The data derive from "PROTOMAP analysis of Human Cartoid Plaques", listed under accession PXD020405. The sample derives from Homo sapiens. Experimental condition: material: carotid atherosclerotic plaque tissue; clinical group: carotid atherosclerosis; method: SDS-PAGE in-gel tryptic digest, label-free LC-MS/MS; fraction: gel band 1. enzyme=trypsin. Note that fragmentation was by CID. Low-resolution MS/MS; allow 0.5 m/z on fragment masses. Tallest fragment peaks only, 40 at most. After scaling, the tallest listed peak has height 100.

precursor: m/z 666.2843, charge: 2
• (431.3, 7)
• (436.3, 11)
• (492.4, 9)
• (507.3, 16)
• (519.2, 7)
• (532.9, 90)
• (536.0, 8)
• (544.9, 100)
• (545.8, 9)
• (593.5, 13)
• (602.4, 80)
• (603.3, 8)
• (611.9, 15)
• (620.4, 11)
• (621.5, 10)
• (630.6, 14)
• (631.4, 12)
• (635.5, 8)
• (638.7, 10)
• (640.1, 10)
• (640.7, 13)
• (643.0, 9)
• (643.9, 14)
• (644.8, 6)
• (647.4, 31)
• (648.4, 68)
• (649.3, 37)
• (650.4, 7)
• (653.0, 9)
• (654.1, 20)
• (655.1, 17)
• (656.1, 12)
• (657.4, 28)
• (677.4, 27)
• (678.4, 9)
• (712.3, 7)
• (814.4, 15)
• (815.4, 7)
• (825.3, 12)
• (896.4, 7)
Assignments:
- 436.3: y3+ +TC[Carbamidomethyl]R
- 507.3: y4+ +A
- 620.4: y5+ +L
- 677.4: y6+ +G
- 814.4: y7+ +H
- 544.9: y10++ +GGC[Carbamidomethyl]
- 602.4: y11++ +N[Deamidated]
- 712.3: b8+
- 825.3: b9+ +L
- 896.4: b10+ +A
- 657.4: parent-H2O++
- 678.4: y6+ 13C
- 815.4: y7+ 13C
Proposed peptide: AGN[Deamidated]GGC[Carbamidomethyl]HGLATC[Carbamidomethyl]R
Estimated probability: 95%
Lower-ranked matches: none close
Modifications: deamidation on N3, carbamidomethylation on C6 and carbamidomethylation on C12
Chemical formula: C50H82N20O19S2
Share of listed intensity explained: 41%
Bonds covered: 7 of 12
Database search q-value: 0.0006
Source protein: Stabilin-1 (STAB1, Q9NY15)
Protein positions: 953-965
Organism: Homo sapiens
Measured neutral mass: 1330.554 Da
Stretches of unproven order: A1-G2, G4-C6, T11-R13